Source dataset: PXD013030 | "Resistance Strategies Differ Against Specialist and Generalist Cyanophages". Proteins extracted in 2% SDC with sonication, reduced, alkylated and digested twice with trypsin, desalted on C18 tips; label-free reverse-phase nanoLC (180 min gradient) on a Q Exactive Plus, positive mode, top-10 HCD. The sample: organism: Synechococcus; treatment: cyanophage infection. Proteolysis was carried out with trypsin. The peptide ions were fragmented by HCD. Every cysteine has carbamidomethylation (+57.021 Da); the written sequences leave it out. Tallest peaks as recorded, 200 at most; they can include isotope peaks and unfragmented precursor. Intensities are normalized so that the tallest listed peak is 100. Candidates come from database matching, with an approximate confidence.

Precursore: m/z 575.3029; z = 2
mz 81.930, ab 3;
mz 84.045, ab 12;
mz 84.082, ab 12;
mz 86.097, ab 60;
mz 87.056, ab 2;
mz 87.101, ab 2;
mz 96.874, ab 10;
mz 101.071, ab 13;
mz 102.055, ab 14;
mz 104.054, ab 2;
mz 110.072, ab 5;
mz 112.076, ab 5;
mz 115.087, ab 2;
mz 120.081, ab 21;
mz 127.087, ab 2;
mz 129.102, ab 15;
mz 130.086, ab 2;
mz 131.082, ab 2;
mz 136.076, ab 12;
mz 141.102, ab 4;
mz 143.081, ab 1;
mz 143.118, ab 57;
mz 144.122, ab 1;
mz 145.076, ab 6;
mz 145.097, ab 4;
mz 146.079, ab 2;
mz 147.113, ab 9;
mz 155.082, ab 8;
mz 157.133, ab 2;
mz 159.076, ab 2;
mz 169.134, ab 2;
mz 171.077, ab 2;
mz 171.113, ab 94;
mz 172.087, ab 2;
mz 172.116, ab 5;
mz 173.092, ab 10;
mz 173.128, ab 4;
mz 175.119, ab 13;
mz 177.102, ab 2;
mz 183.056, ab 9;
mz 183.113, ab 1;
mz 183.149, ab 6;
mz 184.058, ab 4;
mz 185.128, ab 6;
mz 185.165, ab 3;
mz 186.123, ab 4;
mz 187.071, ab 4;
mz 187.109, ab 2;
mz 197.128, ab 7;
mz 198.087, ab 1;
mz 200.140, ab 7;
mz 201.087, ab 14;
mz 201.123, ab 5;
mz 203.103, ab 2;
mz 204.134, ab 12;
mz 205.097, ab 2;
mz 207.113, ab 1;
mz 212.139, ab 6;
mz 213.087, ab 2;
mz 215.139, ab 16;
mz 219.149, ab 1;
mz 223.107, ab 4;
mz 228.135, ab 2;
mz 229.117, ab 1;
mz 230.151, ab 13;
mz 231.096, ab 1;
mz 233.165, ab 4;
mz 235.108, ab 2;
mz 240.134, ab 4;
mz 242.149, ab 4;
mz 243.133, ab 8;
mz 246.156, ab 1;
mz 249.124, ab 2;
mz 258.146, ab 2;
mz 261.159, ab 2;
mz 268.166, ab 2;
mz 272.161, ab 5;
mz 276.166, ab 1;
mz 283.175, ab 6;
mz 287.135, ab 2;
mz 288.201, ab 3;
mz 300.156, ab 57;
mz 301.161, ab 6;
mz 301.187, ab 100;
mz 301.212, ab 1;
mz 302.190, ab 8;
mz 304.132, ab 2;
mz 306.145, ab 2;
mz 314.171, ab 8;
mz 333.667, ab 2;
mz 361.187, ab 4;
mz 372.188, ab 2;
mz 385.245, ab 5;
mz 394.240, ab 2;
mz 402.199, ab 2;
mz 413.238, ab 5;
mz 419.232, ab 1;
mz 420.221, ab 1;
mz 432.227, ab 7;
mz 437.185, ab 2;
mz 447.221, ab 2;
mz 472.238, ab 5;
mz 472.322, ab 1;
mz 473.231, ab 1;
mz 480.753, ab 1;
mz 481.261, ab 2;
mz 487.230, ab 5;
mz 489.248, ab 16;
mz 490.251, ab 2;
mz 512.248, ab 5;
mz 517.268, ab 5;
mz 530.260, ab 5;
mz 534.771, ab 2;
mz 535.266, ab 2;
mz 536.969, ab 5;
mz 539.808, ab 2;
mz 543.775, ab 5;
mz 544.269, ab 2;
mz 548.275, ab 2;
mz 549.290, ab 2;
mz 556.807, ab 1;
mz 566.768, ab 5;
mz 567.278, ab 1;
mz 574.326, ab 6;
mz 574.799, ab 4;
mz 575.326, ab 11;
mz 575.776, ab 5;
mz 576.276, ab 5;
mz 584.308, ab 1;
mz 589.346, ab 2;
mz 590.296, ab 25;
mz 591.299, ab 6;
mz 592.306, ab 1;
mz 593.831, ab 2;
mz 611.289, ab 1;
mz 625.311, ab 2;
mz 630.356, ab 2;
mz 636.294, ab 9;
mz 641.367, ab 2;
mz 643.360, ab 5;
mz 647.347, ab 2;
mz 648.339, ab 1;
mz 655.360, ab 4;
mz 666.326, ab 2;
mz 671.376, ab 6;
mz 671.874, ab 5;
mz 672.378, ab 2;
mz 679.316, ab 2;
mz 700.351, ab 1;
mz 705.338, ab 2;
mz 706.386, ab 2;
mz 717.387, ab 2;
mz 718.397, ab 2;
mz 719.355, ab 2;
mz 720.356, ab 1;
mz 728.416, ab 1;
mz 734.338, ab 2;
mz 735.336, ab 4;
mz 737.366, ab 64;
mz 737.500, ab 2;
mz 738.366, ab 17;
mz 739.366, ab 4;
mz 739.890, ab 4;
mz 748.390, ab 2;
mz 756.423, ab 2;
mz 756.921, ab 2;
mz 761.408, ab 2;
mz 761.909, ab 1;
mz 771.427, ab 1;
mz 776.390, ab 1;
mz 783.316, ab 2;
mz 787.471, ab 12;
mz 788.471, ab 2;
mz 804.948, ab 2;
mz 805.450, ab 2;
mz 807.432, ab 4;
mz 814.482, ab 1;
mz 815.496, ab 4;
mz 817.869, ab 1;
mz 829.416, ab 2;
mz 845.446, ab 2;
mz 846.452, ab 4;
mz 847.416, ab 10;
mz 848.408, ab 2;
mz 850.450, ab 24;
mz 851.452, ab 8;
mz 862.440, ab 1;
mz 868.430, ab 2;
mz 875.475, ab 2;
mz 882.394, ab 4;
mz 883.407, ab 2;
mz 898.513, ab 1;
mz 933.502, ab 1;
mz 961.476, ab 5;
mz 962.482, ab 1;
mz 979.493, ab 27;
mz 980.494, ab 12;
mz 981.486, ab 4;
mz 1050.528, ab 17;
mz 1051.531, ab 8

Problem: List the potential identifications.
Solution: VAEIFTGMPGK, probability 0.99

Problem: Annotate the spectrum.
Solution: 147.113: y1; 204.134: y2; 301.187: y3; 432.227: y4; 489.248: y5; 590.296: y6; 737.366: y7; 850.450: y8; 979.493: y9; 1050.528: y10; 171.113: b2; 300.156: b3; 413.238: b4; 129.102: y1-H2O; 130.086: y1-NH3; 186.123: y2-H2O; 187.109: y2-NH3; 283.175: y3-H2O; 719.355: y7-H2O; 961.476: y9-H2O; 143.118: a2; 272.161: a3; 385.245: a4; 127.087: int PG-CO; 131.082: int TG-CO; 155.082: int PG; 159.076: int TG; 173.092: int AE-CO; 201.087: int AE; 215.139: int EI-CO; 233.165: int IF-CO; 243.133: int EI; 249.124: int FT; 261.159: int IF; 306.145: int FTG; 314.171: int AEI; 419.232: int IFTG; 437.185: int FTGM; 84.045: imm(E-H2O); 84.082: imm(K-NH3); 86.097: imm(L/I); 102.055: imm(E); 104.054: imm(M); 120.081: imm(F); 87.101: imm(L/I) iso1; 144.122: a2 iso1; 172.116: b2 iso1; 301.161: b3 iso1; 302.190: y3 iso1; 490.251: y5 iso1; 591.299: y6 iso1; 592.306: y6 iso2; 720.356: y7-H2O iso1; 738.366: y7 iso1; 739.366: y7 iso2; 851.452: y8 iso1; 962.482: y9-H2O iso1; 980.494: y9 iso1; 1051.531: y10 iso1

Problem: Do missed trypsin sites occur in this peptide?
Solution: Zero missed sites.

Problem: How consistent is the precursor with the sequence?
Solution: The calculated value is m/z 575.3023, and the resulting error is +1.1 ppm.

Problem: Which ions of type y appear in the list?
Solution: y1, y2, y3, y4, y5, y6, y7, y8, y9 and y10.

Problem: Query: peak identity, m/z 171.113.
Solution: The m/z 171.113 peak is b2, meaning the first 2 residues (VA), charge 1+.